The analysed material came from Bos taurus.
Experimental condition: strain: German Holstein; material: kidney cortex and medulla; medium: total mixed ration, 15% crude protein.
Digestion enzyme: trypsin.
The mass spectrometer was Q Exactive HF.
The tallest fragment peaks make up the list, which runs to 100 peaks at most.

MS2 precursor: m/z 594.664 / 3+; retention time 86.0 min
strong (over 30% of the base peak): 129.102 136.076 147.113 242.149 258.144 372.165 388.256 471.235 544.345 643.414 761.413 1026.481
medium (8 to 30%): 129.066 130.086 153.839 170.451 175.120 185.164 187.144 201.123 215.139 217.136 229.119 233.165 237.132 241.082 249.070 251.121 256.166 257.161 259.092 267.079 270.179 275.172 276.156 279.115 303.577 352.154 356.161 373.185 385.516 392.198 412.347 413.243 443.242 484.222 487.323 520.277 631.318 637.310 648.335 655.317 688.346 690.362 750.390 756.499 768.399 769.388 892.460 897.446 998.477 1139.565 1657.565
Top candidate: SFHVPSLEELVGVLQK, probability 99%
PTMs: none | Formula: C82H132N20O24 | Calculated monoisotopic mass: 1780.9723 Da | Share of listed intensity explained: 61% | Cleavages seen: 12 of 15 | Protein: Ester hydrolase C11orf54 homolog (Q2HJH3) | Residues: 7-22 | Precursor neutral mass: 1780.970 Da | Specificity: one end was not made by the enzyme
Labelled peaks: 129.102 = y1-H2O+, 130.086 = y1-NH3+, 147.113 = y1+, 201.123 = int(SL), 237.132 = int(HV), 241.082 = int(EE-H2O), 242.149 = int(LQ), 256.166 = int(VGV), 257.161 = y2-H2O+, 258.144 = y2-NH3+, 259.092 = int(EE), 270.179 = int(LVG), 275.172 = y2+, 372.165 = b3+, 388.256 = y3+, 443.242 = a4+, 471.235 = b4+, 487.323 = y4+, 544.345 = y5+, 637.310 = b6-H2O+, 643.414 = y6+, 648.335 = b12++, 655.317 = b6+, 750.390 = b7-H2O+, 756.499 = y7+, 768.399 = b7+, 897.446 = b8+, 1026.481 = b9+, 1139.565 = b10+